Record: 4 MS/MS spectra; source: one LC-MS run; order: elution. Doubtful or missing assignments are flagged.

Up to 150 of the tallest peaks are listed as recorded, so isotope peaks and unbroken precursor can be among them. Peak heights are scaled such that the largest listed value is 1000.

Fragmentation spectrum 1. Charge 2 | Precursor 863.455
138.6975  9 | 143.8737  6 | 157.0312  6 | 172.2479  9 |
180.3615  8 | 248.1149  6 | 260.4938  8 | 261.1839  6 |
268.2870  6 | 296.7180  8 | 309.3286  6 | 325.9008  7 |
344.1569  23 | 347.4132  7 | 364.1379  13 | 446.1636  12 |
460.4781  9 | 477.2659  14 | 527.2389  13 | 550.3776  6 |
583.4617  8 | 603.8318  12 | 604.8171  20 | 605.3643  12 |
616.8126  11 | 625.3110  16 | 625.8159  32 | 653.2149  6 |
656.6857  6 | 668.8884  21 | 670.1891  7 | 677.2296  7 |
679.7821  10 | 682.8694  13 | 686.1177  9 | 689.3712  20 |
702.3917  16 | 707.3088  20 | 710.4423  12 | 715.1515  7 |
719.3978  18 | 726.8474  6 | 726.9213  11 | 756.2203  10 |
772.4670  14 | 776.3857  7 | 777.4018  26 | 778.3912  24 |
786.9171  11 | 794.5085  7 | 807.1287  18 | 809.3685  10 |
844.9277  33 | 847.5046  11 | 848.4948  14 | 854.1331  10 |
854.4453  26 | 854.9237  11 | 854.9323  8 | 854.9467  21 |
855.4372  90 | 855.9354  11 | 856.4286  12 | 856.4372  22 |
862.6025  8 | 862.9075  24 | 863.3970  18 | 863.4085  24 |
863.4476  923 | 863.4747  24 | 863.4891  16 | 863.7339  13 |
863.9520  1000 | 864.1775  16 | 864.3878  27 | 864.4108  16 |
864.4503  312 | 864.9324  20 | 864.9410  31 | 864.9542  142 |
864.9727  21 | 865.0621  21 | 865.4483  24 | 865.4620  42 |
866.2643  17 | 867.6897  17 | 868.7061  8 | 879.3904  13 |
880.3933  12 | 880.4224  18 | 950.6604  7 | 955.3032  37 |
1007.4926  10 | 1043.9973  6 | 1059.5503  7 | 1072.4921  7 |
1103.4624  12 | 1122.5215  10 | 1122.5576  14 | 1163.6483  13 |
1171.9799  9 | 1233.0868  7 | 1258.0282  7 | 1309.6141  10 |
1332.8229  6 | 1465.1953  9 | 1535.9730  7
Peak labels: y7 879.39, y8 +K 1007.49, y10 2+ +KN 625.31, b4 477.27, b5 +K 605.36, b6 +N 719.40, b7 +K 847.50, y10-NH3 2+ 616.81, b6-NH3 702.39, precursor-H2O 2+ 854.45, precursor-NH3 2+ 854.93, precursor 2+ 863.45, precursor-H2O 2+ isotope 854.95, y7 isotope 880.39
Peptide: SYLLKNKAQFEDRN (favoured)
Neutral mass: 1724.895 Da

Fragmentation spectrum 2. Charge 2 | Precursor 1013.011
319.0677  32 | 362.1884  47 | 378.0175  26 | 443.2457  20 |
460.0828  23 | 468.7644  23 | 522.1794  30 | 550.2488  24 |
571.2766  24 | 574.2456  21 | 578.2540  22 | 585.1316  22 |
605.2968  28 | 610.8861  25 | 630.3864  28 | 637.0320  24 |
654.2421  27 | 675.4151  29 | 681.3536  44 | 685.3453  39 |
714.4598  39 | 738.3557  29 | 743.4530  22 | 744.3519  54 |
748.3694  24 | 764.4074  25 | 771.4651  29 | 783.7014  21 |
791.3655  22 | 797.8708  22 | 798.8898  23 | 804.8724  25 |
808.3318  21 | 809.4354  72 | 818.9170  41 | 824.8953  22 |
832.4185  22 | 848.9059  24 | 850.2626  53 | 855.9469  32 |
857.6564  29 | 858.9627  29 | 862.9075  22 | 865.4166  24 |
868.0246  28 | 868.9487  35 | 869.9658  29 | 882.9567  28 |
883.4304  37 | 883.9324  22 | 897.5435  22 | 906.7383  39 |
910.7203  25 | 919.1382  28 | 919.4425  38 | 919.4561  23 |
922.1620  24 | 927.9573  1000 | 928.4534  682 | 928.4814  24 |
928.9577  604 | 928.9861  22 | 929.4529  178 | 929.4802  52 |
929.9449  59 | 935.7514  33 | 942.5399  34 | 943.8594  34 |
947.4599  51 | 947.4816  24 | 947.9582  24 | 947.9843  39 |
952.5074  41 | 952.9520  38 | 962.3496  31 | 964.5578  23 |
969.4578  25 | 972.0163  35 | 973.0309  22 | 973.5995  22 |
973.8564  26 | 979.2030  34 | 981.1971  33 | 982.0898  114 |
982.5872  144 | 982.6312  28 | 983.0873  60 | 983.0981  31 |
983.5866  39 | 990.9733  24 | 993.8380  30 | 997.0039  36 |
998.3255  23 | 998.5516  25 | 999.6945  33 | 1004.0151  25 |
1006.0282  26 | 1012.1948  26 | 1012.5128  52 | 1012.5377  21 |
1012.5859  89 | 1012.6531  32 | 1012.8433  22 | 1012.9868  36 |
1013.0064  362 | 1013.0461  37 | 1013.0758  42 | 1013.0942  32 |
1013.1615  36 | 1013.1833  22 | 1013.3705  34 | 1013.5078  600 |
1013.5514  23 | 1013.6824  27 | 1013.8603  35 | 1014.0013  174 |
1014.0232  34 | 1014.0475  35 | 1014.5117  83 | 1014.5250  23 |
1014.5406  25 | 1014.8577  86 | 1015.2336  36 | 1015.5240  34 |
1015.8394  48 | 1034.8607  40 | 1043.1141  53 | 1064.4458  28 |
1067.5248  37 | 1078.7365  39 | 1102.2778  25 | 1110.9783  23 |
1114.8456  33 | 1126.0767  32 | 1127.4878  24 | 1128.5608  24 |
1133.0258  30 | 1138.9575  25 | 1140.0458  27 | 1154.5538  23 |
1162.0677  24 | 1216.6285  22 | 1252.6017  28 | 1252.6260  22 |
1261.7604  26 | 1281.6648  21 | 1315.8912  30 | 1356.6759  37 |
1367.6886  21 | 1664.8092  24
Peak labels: y3 +TEL 362.19, y6 +YGV 681.35, y9 +KEE 1067.52, y11 +TI 1281.66, y16 2+ 927.96, b7 744.35, b15 2+ 832.42, b17 2+ +TE 947.46, y4-H2O 443.25, y16-NH3 2+ 919.44, precursor-H2O 2+ 1004.02, precursor 2+ 1013.01, internal KEEY 550.25, y16 2+ isotope 928.45, y16 2+ 2nd isotope 928.96, y16 2+ 3rd isotope 929.45, b17 2+ isotope 947.96
Peptide: GLPPSYETIKEEYGVTEL (probable)
Neutral mass: 2024.007 Da
Residues whose order the peaks leave open: G1-L2, P3-E7, T8-I9, K10-E12, Y13-V15, T16-E17

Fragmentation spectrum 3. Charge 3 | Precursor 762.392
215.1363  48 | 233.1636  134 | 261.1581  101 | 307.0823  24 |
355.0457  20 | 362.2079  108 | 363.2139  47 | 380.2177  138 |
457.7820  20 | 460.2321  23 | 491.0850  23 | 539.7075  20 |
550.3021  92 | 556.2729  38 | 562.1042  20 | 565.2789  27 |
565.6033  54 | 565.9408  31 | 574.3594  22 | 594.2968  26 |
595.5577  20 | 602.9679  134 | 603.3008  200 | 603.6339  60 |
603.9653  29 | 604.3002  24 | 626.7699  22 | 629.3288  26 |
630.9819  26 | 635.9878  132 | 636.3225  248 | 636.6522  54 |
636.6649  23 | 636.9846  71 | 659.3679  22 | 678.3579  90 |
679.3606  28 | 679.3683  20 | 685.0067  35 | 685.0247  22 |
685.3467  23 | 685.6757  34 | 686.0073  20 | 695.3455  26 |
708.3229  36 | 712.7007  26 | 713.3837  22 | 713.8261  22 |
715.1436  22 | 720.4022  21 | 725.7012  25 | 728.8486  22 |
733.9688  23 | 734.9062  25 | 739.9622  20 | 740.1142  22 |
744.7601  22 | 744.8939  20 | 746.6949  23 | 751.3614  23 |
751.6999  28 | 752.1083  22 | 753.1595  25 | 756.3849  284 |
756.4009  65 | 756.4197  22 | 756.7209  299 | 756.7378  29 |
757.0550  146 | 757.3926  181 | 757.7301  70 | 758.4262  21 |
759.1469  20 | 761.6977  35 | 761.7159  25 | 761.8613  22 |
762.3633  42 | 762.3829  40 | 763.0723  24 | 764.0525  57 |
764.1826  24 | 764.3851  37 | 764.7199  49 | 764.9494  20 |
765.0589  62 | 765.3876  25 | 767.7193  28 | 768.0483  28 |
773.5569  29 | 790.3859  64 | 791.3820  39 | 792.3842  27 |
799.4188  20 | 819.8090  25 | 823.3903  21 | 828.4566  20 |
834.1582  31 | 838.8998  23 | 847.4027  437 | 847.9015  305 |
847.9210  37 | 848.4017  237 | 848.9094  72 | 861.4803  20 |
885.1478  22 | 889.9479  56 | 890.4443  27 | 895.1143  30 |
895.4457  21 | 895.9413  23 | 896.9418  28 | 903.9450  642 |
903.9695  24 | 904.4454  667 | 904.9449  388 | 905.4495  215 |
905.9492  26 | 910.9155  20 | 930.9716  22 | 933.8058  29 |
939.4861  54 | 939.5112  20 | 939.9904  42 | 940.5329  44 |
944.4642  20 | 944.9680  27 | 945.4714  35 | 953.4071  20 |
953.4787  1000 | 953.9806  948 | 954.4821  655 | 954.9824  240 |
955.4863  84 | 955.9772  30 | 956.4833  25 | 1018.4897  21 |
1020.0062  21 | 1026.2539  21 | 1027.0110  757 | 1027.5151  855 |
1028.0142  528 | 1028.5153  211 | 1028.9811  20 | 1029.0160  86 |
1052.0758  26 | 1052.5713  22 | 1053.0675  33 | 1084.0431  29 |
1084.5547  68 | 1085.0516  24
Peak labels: y3 +FLT 380.22, b5 550.30, b6 +Q 678.36, b14 2+ 790.39, b15 2+ +N 847.40, b16 2+ +L 903.95, b17 2+ +V 953.48, b18 2+ +F 1027.01, y2-H2O 215.14, y3-H2O 362.21, y5-H2O 574.36, b17-NH3 2+ 944.97, precursor-H2O 3+ 756.38, internal FL-CO 233.16, internal FL 261.16, y3-H2O isotope 363.21, b6 isotope 679.36, precursor-H2O 3+ isotope 756.72, precursor-H2O 3+ 2nd isotope 757.06, precursor-H2O 3+ 3rd isotope 757.39, b15 2+ isotope 847.90, b15 2+ 2nd isotope 848.40, b15 2+ 3rd isotope 848.91, b16 2+ isotope 904.45, b16 2+ 2nd isotope 904.94, b16 2+ 3rd isotope 905.45, b17-NH3 2+ isotope 945.47, b17 2+ isotope 953.98, b17 2+ 2nd isotope 954.48, b17 2+ 3rd isotope 954.98, b18 2+ isotope 1027.52, b18 2+ 2nd isotope 1028.01, b18 2+ 3rd isotope 1028.52
Peptide: IADLHQPRMTTEEGNLVFLT (probable)
Species: Mus musculus
Neutral mass: 2284.154 Da
Residues whose order the peaks leave open: I1-H5, P7-G14, L19-T20

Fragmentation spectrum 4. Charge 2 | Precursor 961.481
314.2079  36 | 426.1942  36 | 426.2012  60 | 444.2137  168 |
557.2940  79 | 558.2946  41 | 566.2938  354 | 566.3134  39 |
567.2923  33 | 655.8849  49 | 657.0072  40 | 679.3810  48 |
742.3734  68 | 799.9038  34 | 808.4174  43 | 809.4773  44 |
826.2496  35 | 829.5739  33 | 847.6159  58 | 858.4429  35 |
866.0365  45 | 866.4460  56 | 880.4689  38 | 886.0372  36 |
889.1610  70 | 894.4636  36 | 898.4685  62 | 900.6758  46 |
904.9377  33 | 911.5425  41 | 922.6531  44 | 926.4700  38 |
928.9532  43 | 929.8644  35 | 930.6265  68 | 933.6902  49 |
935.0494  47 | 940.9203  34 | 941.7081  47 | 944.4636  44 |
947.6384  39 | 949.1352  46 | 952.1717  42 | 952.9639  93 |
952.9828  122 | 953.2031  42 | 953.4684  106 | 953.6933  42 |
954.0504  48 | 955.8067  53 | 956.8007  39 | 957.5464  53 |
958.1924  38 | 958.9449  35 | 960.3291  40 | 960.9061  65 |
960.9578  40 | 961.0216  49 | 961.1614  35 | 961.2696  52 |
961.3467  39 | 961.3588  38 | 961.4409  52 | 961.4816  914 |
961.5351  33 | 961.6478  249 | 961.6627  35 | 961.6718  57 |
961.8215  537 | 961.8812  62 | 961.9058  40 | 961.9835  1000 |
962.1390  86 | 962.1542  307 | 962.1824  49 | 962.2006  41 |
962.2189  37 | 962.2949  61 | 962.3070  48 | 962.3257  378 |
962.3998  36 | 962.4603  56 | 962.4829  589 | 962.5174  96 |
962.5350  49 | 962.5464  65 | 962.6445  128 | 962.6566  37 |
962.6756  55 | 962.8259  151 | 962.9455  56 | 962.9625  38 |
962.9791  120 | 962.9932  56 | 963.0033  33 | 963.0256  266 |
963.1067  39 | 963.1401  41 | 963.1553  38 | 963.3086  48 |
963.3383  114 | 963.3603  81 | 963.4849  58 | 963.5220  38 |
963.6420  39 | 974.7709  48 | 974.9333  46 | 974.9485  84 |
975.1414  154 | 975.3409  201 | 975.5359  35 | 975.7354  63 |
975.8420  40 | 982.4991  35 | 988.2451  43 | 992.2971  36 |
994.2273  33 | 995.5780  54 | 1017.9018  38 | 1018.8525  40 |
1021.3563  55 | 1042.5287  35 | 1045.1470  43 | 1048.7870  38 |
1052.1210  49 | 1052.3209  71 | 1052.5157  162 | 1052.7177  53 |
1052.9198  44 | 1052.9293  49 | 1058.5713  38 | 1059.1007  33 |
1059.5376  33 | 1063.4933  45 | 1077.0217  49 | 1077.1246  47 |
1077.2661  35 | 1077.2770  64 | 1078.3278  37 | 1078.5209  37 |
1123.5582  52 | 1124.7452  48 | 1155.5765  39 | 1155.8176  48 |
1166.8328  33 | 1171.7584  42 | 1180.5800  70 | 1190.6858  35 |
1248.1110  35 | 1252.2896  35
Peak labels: y5 566.29, y6 +L 679.38, y7 +E 808.42, y10 +DLS 1123.56, y11 +G 1180.58, y17 2+ 904.94, b4 444.21, b5 +I 557.29, b7 +GQ 742.37, b4-H2O 426.20, precursor-NH3 2+ 952.96, precursor 2+ 961.48, b5 isotope 558.29, y5 isotope 567.29, precursor-NH3 2+ isotope 953.47
Peptide: INESIGQGDLSELPELHA (probable)
Neutral mass: 1920.947 Da
Residues whose order the peaks leave open: N2-S4, G6-Q7, D9-S11, P14-A18

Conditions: The material is from Mus musculus. Sample details: material: kidney; extract: endogenous peptide extract. The samples were not digested with a protease. Run on timsTOF HT.